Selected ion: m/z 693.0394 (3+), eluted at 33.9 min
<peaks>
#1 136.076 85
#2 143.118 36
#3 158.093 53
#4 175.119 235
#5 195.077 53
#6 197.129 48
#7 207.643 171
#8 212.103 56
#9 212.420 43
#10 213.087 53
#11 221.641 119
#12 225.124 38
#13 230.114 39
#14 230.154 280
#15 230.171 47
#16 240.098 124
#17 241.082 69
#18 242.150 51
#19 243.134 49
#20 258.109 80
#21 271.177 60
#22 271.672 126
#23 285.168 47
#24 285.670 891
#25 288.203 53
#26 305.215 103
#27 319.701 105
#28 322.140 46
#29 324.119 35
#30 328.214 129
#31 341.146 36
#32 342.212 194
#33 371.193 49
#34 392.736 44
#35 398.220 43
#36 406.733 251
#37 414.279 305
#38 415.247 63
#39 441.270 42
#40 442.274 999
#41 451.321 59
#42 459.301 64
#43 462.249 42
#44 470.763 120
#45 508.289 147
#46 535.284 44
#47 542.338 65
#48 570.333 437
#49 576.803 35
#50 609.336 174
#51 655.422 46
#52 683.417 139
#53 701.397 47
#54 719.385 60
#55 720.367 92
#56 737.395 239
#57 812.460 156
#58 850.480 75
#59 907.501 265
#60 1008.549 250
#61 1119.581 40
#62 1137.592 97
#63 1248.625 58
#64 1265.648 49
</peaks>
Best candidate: [+304.2071]-HQTIHSEDNPYK[+304.2071] (0.80) or [+304.2071]-HQITHSEDNPYK[+304.2071] (0.10)
The peaks leave doubt about the order of one residue pair.
Measured neutral mass: 2076.096 Da
Labelled peaks under the best match:
mz,ion
442.274,b1+
285.670,b2++
570.333,b2+
414.279,a1+
1008.549,b6+
221.641,b1++
305.215,tag ion
1137.592,b7+
136.076,imm Y
542.338,a2+
451.321,y1+
212.103,NP internal
392.736,b4++
462.249,y5-NH3++
1119.581,b7-H2O+
230.114,QT internal

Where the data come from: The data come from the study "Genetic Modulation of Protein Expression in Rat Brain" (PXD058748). The material is from Rattus norvegicus. The sample: material: whole brain. Protease used: trypsin. Spectra from Orbitrap Fusion, fragmentation method HCD.